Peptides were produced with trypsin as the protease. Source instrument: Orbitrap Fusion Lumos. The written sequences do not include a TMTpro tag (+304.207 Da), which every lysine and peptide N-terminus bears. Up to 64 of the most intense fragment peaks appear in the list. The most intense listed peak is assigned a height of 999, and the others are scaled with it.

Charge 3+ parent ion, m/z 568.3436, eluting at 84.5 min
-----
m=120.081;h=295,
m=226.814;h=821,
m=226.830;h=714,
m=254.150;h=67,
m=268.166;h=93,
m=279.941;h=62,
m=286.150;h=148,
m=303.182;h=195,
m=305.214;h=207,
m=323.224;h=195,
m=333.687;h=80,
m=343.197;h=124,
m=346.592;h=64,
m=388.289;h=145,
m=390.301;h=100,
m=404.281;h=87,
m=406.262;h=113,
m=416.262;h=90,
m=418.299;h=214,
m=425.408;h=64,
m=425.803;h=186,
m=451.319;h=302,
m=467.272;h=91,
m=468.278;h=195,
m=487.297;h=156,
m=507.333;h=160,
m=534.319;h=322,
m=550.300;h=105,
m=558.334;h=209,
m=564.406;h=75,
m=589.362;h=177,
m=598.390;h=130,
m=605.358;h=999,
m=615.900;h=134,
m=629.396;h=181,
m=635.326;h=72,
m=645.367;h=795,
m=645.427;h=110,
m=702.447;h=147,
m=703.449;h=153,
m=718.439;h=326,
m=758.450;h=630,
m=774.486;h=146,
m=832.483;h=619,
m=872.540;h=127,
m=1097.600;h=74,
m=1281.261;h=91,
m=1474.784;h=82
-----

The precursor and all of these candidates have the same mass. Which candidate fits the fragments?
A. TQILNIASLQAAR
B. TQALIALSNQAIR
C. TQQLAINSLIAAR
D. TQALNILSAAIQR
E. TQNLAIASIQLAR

D: TQALNILSAAIQR. b and y ions that find a matching peak: 4 for A, 5 for B, 2 for C, 10 for D and 5 for E.

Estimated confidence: near certain, 99%
Assigned peaks: y_2-NH3 (286.15), cleaved tag (305.21), internal-LSAA (343.20), b_1 (406.26), y_3 (416.26), y_4 (487.30), b_2 (534.32), y_5 (558.33), b_3 (605.36), y_6 (645.37), b_4 (718.44), y_7 (758.45), b_5 (832.48)